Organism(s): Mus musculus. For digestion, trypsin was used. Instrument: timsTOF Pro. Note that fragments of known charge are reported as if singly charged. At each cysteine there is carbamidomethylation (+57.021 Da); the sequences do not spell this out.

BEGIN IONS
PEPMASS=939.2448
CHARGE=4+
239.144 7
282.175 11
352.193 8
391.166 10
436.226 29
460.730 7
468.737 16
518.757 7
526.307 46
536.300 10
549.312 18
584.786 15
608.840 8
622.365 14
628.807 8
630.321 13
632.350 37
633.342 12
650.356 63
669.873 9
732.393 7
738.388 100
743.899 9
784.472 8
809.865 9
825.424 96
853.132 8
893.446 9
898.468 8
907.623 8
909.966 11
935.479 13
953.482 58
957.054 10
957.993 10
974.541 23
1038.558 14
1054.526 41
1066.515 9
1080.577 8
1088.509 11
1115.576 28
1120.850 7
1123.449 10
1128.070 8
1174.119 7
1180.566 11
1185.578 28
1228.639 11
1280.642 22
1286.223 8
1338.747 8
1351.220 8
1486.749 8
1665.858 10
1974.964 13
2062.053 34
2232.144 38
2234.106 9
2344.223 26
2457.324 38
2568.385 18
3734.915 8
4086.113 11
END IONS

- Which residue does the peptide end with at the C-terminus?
  Residue: arginine (R).

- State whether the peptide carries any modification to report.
  None to report.

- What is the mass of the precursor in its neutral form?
  3752.950 Da, i.e. (m/z − 1.00728) × 4.

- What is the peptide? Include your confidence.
  1. ALHNLTPQVPEYIAMHVFPALLLMTQSPDLHTR	confident

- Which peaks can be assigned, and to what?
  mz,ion
436.226,b4
468.737,y8-NH3++
518.757,y9-H2O++
526.307,y4
536.300,b10++
549.312,b5
584.786,y10-NH3++
622.365,a6
632.350,b6-H2O
633.342,b6-NH3
650.356,b6
738.388,y6
825.424,y7
935.479,y8-H2O
953.482,y8
957.993,b17++
974.541,b9
1038.558,y18++
1054.526,y9
1115.576,b20++
1185.578,y10
1228.639,b22++
1280.642,y11-H2O
2062.053,b18

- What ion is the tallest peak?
  You are looking at y6 at m/z 738.388, which corresponds to the last 6 residues (PDLHTR), charge 1+.

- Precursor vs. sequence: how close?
  We calculate m/z 939.2456, so the error is -0.9 ppm.